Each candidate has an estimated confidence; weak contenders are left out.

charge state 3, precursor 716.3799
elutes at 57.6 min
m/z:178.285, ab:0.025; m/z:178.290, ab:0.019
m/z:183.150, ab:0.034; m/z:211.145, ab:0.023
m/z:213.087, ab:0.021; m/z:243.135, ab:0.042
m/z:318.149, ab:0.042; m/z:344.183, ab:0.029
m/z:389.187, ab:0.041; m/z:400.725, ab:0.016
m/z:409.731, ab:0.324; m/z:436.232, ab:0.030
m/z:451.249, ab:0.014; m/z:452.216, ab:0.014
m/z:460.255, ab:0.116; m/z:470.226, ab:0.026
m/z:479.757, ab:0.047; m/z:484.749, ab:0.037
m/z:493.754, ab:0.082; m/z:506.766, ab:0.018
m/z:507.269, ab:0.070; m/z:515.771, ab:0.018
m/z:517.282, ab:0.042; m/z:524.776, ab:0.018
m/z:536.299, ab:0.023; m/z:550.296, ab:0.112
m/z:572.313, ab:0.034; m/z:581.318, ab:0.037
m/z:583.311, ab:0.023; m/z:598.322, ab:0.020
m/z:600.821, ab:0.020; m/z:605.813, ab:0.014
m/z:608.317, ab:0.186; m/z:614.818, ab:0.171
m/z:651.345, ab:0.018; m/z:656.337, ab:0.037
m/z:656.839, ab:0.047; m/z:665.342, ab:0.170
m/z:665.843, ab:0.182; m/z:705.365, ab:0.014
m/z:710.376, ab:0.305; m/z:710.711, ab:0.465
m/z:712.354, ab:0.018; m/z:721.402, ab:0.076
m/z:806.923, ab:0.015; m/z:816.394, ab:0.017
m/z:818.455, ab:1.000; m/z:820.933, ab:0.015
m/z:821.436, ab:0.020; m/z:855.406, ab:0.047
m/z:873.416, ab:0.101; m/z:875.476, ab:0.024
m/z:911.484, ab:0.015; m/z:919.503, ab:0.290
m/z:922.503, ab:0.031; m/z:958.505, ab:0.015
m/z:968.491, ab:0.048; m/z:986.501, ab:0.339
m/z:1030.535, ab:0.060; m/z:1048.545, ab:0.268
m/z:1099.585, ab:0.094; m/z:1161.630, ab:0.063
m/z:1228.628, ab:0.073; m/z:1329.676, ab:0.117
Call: GLM(+15.99)AKPDGSIIETPITANFR
Confidence: confident
Other contenders: none in contention
PTMs: oxidation on M3; Theoretical neutral mass: 2146.1092 Da; Mass error: +4.0 ppm; Bonds covered: 12 of 19; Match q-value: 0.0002; From protein: DNA-directed RNA polymerase subunit beta' (rpoC, P0A8T8); Position in protein: 745-764; Organism: Escherichia coli; Precursor neutral mass: 2146.118 Da
Identified fragments:
436.232 → y3
507.269 → y4
608.317 → y5
721.402 → y6
818.455 → y7
409.731 → y7(2+)
919.503 → y8
460.255 → y8(2+)
1048.545 → y9
524.776 → y9(2+)
1161.630 → y10
581.318 → y10(2+)
318.149 → b3
389.187 → b4
517.282 → b5
873.416 → b9
986.501 → b10
493.754 → b10(2+)
1099.585 → b11
550.296 → b11(2+)
1228.628 → b12
614.818 → b12(2+)
1329.676 → b13
665.342 → b13(2+)
820.933 → b16(2+)
400.725 → y7-18(2+)
451.249 → y8-18(2+)
1030.535 → y9-18
515.771 → y9-18(2+)
572.313 → y10-18(2+)
806.923 → y15-18(2+)
855.406 → b9-18
922.503 → b10-64
968.491 → b10-18
484.749 → b10-18(2+)
605.813 → b12-18(2+)
656.337 → b13-18(2+)
958.505 → a10
710.376 → precursor-18(3+)
710.711 → precursor-17(3+)
183.150 → int. PI-28
211.145 → int. PI
213.087 → int. PD
243.135 → int. IE
344.183 → int. IET
470.226 → int. PDGSI
583.311 → int. PDGSII
656.839 → b13-18(2+) isotope
665.843 → b13(2+) isotope
821.436 → b16(2+) isotope

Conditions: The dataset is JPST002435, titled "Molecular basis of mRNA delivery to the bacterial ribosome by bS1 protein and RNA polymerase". The sample was prepared from Escherichia coli. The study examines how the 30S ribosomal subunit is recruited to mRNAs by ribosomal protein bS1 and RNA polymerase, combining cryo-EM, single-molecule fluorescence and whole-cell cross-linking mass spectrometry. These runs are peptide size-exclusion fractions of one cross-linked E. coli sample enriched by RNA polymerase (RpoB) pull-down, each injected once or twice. Recorded for this sample: fraction: peptide SEC fraction 8. Cleavage enzyme: trypsin. Spectra were recorded on Orbitrap Fusion Lumos using HCD fragmentation.